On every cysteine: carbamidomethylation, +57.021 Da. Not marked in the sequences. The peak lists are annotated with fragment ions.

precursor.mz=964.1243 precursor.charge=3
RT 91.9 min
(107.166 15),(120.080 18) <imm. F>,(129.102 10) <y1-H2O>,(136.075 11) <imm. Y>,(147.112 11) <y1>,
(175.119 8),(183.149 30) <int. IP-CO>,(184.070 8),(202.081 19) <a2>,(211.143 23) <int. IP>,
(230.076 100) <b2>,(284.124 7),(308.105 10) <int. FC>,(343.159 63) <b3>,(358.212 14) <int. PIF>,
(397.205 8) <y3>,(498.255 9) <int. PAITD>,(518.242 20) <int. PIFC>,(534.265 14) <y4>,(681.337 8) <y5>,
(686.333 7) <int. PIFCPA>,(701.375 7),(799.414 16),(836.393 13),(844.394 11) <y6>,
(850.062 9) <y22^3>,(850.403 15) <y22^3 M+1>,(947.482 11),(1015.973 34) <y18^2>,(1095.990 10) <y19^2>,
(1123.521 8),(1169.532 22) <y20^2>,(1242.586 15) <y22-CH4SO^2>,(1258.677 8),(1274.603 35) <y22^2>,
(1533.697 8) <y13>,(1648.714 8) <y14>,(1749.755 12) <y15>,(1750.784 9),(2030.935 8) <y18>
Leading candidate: NDIPIFCPAITDGSLGDM[Oxidation]LYFHSYK
Confidence: probable, 90%
Modified residues: oxidation on M18
Chemical formula: C131H192N30O40S2
Theoretical neutral mass: 2889.3354 Da
Matched intensity: 84%
Cleavages seen: 13 of 24
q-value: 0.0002
Source protein: Deoxyhypusine synthase (AXG93_461s1010, A0A176VDT4)
Protein positions: 228-252
Species: Marchantia polymorpha
Stretches of unproven order: N1-D2, P4-I5, P8-I10, G13-L19, S23-Y24

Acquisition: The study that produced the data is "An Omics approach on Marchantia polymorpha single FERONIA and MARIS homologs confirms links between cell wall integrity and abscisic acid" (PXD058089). Organism(s): Marchantia polymorpha. Enzyme used for proteolysis: trypsin. Fragment spectra were generated by HCD and measured on Q Exactive Plus.